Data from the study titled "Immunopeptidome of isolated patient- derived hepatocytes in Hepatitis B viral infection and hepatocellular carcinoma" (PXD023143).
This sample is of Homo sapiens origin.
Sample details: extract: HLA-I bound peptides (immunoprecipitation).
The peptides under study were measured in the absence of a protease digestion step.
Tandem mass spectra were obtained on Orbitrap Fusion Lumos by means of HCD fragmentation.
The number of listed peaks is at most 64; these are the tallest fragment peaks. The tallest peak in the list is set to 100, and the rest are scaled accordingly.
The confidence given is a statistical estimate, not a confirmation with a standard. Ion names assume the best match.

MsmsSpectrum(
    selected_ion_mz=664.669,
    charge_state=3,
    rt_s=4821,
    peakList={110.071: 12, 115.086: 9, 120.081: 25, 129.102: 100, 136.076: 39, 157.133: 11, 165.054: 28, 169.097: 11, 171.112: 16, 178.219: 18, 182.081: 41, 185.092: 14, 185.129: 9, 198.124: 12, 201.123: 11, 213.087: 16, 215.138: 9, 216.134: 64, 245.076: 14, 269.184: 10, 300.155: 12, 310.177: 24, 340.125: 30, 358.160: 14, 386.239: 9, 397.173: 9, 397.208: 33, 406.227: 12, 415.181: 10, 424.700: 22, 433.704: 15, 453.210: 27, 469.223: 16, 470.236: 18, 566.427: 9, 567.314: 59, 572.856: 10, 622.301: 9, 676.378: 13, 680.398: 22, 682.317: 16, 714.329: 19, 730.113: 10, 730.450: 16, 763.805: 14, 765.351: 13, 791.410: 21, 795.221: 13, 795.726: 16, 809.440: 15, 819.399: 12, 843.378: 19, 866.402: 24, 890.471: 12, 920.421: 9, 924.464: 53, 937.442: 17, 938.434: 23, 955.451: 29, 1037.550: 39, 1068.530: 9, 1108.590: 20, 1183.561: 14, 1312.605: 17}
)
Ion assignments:
182.08	y1 +Y
310.18	y2 +K
397.21	y3 +S
567.31	y5 +GL
680.40	y6 +L
809.44	y7 +E
924.46	y8 +D
1037.55	y9 +L
1108.59	y10 +A
171.11	b2 +IG
470.24	b6
682.32	b8 +PD
955.45	b11 +TTA
1068.53	b12 +L
1183.56	b13 +D
1312.61	b14 +E
453.21	b6-NH3
765.35	b9-H2O
866.40	b10-H2O
937.44	b11-H2O
157.13	internal-AL-CO
169.10	internal-AP
185.09	internal-PD-CO
185.13	internal-AL
198.12	internal-SK-H2O
201.12	internal-LS
213.09	internal-PD
216.13	internal-SK
245.08	internal-DE
300.16	internal-ALD
358.16	internal-LDE
386.24	internal-GLSK
415.18	internal-PDTT
136.08	Imm-Y
What it could be:
* IGNGGAPDTTALDELGLSKY [99%]
Modified residues: none
Formula: C86H138N22O32
Explained intensity: 58%
Cleavages seen: 12 of 19
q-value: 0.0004
Order not fixed by the main ion series: I1-G2, N3-A6, P7-D8, G16-L17